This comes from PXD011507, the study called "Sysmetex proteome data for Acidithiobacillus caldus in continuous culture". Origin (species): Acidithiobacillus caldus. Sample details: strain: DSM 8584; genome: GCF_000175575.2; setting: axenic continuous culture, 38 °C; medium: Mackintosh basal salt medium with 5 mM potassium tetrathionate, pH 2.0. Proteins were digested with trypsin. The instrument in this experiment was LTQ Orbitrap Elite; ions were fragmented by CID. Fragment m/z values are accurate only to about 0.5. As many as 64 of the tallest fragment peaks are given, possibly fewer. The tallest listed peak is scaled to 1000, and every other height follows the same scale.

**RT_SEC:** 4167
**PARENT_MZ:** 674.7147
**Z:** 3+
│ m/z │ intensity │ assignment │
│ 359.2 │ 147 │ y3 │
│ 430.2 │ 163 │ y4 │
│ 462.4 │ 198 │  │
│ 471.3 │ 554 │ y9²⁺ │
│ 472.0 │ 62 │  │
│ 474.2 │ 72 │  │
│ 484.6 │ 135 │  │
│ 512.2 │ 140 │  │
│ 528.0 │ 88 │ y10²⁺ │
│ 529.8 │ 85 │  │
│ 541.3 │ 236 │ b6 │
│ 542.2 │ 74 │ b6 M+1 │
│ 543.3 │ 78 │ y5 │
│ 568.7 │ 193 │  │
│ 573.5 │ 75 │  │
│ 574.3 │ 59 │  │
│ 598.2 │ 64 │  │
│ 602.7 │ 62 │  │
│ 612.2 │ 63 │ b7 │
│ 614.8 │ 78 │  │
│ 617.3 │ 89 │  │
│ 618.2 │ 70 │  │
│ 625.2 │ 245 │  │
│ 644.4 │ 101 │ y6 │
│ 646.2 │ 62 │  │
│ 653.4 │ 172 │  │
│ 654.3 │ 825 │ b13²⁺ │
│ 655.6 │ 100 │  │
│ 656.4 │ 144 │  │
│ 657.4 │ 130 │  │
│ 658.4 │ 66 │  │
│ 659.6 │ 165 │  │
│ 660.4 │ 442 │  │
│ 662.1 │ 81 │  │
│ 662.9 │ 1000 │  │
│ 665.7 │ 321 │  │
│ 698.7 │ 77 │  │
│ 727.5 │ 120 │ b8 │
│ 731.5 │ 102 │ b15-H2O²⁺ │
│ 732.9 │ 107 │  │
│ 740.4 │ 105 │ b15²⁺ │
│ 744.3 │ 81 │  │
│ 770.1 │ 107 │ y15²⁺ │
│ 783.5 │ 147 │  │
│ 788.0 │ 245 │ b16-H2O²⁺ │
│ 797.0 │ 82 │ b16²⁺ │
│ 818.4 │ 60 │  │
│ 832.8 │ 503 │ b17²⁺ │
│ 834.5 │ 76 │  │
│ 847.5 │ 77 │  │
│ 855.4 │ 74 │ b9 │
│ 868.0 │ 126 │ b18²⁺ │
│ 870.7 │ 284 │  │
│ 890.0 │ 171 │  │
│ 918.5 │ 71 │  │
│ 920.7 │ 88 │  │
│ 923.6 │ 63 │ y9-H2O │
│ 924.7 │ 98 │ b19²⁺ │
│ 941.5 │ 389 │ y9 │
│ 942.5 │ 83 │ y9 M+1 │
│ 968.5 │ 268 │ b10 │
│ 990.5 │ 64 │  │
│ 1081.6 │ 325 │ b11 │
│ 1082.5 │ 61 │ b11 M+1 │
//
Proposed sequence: AVAELGADQILPEATLAAIR (0.99)
PTMs: none
Monoisotopic mass: 2021.1157 Da
Matched intensity: 47%
Measured neutral mass: 2021.122 Da